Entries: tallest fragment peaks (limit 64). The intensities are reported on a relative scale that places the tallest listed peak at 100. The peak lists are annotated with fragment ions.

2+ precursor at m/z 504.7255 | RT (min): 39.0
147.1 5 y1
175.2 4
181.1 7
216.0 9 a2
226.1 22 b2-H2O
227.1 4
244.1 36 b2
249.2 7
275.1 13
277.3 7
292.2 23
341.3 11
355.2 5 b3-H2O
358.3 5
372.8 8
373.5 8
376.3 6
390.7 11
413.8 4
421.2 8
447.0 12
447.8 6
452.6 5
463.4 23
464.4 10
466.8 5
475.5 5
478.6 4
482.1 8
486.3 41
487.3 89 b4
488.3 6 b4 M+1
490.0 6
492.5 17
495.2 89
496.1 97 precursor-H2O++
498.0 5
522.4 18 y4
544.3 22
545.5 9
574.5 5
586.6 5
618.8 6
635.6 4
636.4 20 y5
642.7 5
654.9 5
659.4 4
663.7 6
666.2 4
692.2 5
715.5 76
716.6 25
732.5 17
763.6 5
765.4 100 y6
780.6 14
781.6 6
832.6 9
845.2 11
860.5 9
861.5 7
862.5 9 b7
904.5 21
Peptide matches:
* NEENPFMK: 0.98
Mods: none | Formula: C43H65N11O15S | Error: -1.8 ppm | Bonds covered: 4 of 7 | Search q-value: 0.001 | Order taken from the database: N1-E2, P5-M7

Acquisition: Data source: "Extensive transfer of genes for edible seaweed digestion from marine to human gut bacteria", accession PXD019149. The biological source of the sample is Bacteroides thetaiotaomicron. The sample: strain: 3731. Digestion protease: trypsin. These are CID spectra acquired on LTQ Orbitrap Classic. The fragment scans are low resolution (about ±0.5 m/z).